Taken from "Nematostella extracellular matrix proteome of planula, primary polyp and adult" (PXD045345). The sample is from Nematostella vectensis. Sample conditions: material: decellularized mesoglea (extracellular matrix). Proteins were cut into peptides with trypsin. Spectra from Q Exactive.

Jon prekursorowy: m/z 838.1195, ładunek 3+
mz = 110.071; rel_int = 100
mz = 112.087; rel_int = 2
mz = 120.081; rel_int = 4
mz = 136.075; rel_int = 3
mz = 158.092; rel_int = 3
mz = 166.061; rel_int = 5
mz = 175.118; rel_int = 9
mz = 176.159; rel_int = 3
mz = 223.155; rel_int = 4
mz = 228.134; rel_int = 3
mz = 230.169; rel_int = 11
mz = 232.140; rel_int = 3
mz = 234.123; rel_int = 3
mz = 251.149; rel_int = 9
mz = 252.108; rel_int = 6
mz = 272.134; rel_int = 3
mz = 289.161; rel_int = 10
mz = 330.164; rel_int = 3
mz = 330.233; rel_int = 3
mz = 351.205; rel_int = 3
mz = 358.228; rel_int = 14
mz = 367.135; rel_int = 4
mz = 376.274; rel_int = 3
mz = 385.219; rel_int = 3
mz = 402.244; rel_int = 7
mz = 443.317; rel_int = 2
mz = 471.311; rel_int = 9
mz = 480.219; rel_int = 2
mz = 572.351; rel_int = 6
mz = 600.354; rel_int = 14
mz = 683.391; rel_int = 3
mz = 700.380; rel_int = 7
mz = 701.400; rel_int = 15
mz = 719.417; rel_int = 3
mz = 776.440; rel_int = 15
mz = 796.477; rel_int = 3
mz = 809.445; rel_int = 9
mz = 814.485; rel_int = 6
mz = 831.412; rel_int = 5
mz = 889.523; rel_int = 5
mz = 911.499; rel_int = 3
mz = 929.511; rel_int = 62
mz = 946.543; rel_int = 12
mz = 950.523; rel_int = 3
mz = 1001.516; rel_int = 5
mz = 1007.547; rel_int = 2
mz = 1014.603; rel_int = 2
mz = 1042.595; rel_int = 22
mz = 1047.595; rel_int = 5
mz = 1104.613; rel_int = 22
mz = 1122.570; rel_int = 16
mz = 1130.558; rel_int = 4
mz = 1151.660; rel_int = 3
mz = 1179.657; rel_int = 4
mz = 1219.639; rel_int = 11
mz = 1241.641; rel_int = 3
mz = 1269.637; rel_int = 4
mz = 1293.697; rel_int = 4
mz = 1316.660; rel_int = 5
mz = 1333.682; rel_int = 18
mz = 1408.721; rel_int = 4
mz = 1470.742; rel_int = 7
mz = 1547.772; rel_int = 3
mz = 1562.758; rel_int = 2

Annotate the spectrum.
[(110.071, "immonium H"), (929.511, "b6"), (1042.595, "b7"), (1104.613, "y12"), (1333.682, "y14"), (776.440, "y8"), (701.400, "b4"), (358.228, "b1"), (600.354, "b3"), (946.543, "y10"), (230.169, "whole tag"), (1219.639, "y13"), (289.161, "y3"), (251.149, "int. LH"), (175.118, "y1"), (471.311, "b2"), (1470.742, "y15"), (402.244, "y4"), (252.108, "int. HN"), (572.351, "y6"), (814.485, "b5"), (1047.595, "y11"), (1316.660, "y14-NH3"), (889.523, "y9"), (1179.657, "b8"), (223.155, "int. LH-CO"), (1293.697, "b9"), (120.081, "immonium F"), (1408.721, "b10"), (367.135, "int. HND"), (158.092, "y1-NH3"), (719.417, "y7"), (330.233, "a1"), (683.391, "b4-H2O"), (228.134, "int. GLG"), (385.219, "y4-NH3"), (232.140, "y2"), (330.164, "int. TID"), (1151.660, "a8"), (911.499, "b6-H2O"), (272.134, "y3-NH3"), (796.477, "b5-H2O"), (480.219, "int. DLHN"), (1014.603, "a7"), (112.087, "immonium R-NH3"), (443.317, "a2")]

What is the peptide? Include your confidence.
1) [TMT6plex]-QIETIDLHNDGTGLGFGIIGGR (near certain)

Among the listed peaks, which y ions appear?
y1, y2, y3, y4, y6, y7, y8, y9, y10, y11, y12, y13, y14 and y15.

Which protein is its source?
Multiple PDZ domain protein (NEMVEDRAFT_v1g216282, A7SRG3), residues 295 to 316.

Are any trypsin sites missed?
The peptide contains none.